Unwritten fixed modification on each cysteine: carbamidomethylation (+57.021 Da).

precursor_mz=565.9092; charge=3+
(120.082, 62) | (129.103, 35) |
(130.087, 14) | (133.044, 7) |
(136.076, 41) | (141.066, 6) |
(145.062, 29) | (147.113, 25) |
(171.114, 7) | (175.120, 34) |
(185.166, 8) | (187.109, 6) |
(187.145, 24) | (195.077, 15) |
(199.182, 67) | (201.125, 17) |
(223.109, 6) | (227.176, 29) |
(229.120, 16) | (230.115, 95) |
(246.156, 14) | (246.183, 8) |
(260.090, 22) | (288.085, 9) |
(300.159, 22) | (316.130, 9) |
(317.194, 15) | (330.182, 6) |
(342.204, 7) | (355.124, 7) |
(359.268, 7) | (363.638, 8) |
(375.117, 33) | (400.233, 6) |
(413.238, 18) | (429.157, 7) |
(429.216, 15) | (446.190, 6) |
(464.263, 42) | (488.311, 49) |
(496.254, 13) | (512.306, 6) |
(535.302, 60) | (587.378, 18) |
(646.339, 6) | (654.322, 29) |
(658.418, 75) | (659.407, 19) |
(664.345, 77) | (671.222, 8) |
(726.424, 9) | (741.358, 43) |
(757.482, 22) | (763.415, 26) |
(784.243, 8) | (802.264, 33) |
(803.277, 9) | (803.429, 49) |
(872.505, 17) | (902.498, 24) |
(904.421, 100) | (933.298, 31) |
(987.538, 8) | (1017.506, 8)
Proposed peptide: NDCHGSMMVEAFAAR (confident)
Modified residues: only the fixed ones
Molecular formula: C68H106N22O23S3
Matched intensity: 29%
Bonds covered: 9 of 14
Measured neutral mass: 1694.706 Da
Order not shown by the fragments: N1-S6
Marked peaks: 120.082: imm(F); 133.044: imm(C(cam)); 175.120: y1; 246.156: y2; 300.159: internal VEA; 317.194: y3; 464.263: y4; 535.302: y5; 646.339: y6-H2O; 664.345: y6; 671.222: b6; 763.415: y7; 784.243: b7-H2O; 802.264: b7; 933.298: b8

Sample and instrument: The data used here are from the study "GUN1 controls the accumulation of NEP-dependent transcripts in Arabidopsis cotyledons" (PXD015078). Taxonomy: Arabidopsis thaliana. Sample conditions: strain: Col-0; genotype: wild type; material: seedlings (cotyledons); treatment: lincomycin; time: 6 days after sowing; extract: soluble protein fraction. Protease: trypsin. Data were collected on Q Exactive.